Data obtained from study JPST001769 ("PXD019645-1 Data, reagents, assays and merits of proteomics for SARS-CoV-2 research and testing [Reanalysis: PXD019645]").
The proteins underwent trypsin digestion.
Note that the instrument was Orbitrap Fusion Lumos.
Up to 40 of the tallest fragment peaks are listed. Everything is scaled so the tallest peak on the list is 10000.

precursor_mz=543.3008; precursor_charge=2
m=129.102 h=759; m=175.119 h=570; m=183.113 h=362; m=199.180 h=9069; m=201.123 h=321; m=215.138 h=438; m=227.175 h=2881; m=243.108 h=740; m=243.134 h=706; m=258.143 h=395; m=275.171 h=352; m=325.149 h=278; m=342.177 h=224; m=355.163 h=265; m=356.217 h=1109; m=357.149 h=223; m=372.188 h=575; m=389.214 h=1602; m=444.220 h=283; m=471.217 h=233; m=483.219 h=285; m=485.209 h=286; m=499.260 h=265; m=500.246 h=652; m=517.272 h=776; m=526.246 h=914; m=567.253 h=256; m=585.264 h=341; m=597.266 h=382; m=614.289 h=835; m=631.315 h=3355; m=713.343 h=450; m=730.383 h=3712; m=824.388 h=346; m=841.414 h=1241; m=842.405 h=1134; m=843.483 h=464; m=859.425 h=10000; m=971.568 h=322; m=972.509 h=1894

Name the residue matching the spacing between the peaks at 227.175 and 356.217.
The observed gap, 129.042, agrees with the residue mass of glutamate (E), 129.043.

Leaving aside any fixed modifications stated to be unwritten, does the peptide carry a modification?
None.

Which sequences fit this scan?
{"IIEVNQNQK": "99%"}

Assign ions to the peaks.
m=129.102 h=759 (y1-H2O); m=175.119 h=570 (unknown); m=183.113 h=362 (unknown); m=199.180 h=9069 (a2); m=201.123 h=321 (unknown); m=215.138 h=438 (int. IE-CO); m=227.175 h=2881 (b2); m=243.108 h=740 (int. NQ); m=243.134 h=706 (int. IE); m=258.143 h=395 (y2-NH3); m=275.171 h=352 (y2); m=325.149 h=278 (unknown); m=342.177 h=224 (int. VNQ); m=355.163 h=265 (unknown); m=356.217 h=1109 (b3); m=357.149 h=223 (int. NQN); m=372.188 h=575 (y3-NH3); m=389.214 h=1602 (y3); m=444.220 h=283 (unknown); m=471.217 h=233 (int. EVNQ); m=483.219 h=285 (unknown); m=485.209 h=286 (int. NQNQ); m=499.260 h=265 (y4-H2O); m=500.246 h=652 (y4-NH3); m=517.272 h=776 (y4); m=526.246 h=914 (unknown); m=567.253 h=256 (unknown); m=585.264 h=341 (unknown); m=597.266 h=382 (unknown); m=614.289 h=835 (y5-NH3); m=631.315 h=3355 (y5); m=713.343 h=450 (unknown); m=730.383 h=3712 (y6); m=824.388 h=346 (unknown); m=841.414 h=1241 (y7-H2O); m=842.405 h=1134 (y7-NH3); m=843.483 h=464 (unknown); m=859.425 h=10000 (y7); m=971.568 h=322 (unknown); m=972.509 h=1894 (y8)

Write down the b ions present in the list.
b2 and b3.

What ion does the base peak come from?
m/z 859.425: y7, the last 7 residues (EVNQNQK), charge 1+.

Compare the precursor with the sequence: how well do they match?
The m/z calculates to 543.3011, so the error is -0.6 ppm.

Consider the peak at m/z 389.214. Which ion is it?
The peak at m/z 389.214 comes from y3, that is, the last 3 residues (NQK), charge 1+.